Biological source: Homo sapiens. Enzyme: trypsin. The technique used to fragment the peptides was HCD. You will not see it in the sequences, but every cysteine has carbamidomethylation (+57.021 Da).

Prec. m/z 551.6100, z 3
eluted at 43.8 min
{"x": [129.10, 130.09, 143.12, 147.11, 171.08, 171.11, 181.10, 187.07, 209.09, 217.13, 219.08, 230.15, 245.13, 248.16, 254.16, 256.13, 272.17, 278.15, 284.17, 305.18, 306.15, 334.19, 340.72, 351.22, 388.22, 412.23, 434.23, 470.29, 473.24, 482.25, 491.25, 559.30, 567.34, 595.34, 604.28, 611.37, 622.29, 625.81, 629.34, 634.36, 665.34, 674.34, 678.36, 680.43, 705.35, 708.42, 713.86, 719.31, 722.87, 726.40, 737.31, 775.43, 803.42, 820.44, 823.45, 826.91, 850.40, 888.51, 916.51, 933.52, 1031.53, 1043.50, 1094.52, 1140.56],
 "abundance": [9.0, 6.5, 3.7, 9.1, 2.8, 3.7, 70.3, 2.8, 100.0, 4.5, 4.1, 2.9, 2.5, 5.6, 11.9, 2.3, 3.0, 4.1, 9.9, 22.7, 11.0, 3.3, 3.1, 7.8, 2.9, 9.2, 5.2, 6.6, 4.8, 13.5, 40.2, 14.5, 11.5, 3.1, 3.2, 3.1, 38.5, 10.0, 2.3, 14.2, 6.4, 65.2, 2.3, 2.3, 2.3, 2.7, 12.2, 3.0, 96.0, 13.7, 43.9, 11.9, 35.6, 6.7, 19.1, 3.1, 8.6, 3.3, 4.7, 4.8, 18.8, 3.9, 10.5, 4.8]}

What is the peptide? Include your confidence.
[Gln->pyro-Glu]-QPPPRPFLDMGEGTK
Probability correct: 0.99

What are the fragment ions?
209.09: b2, 722.87: y13++, 181.10: a2, 674.34: y12++, 737.31: y7, 491.25: y5, 622.29: y6, 803.42: b7, 305.18: y3, 1031.53: b9, 559.30: b5, 726.40: int. PRPFLD, 482.25: y13+++, 713.86: y13-H2O++, 254.16: int. PR, 775.43: a7, 306.15: b3, 1094.52: y10, 625.81: y11++, 147.11: y1, 129.10: y1-H2O, 850.40: y8, 351.22: int. PPR, 130.09: y1-NH3, 665.34: y12-H2O++, 248.16: y2, 434.23: y4, 473.24: y5-H2O, 916.51: b8, 217.13: int. PF-CO, 278.15: a3, 888.51: a8, 604.28: y6-H2O, 595.34: int. PPRPF, 611.37: int. PRPFL, 826.91: prec++, 719.31: y7-H2O, 230.15: y2-H2O, 187.07: int. GE, 708.42: int. PPRPFL, 245.13: int. PF